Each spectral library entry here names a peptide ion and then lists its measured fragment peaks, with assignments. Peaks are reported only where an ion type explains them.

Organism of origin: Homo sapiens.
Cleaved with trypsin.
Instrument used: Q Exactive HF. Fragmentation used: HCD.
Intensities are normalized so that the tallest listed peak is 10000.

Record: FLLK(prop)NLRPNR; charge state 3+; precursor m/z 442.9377
<pre>
112.088:291 imm. R-NH3
120.081:8032 imm. F
158.093:172 y1-NH3
175.120:1087 y1
199.180:625 internal LL-CO
227.175:204 internal LL
233.165:2505 a2
261.160:670 b2
298.212:247 internal LK(prop)
299.173:192 internal K(prop)N
328.206:229 y5(2+)
369.189:260 y3-NH3
385.227:583 y6(2+)
386.214:654 y3
412.258:198 internal LK(prop)N
468.775:424 y7-NH3(2+)
477.286:2222 y7(2+)
525.312:767 y8-NH3(2+)
533.829:10000 y8(2+)
581.864:178 y9-NH3(2+)
590.370:3718 y9(2+)
638.376:200 y5-NH3
752.423:574 y6-NH3
936.545:203 y7-NH3
</pre>
Assignment confidence: 90%

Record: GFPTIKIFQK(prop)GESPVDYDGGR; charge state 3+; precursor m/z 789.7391
<pre>
175.121:2463 y1
177.103:4819 a2
289.163:3853 y3
343.235:1301 internal TIK
439.705:2542 y8(2+)
440.288:944 internal PTIK
553.369:958 internal PTIKI
567.250:3164 y5
682.280:4683 y6
781.350:2551 y7
878.403:10000 y8
965.442:6411 y9
1082.050:1523 y19(2+)
1151.504:4514 y11
1335.638:1517 y12
1610.745:1147 y14
</pre>
Assignment confidence: 85%
Alternatives: GFPTIK(prop)IFQKGESPVDYDGGR - 5%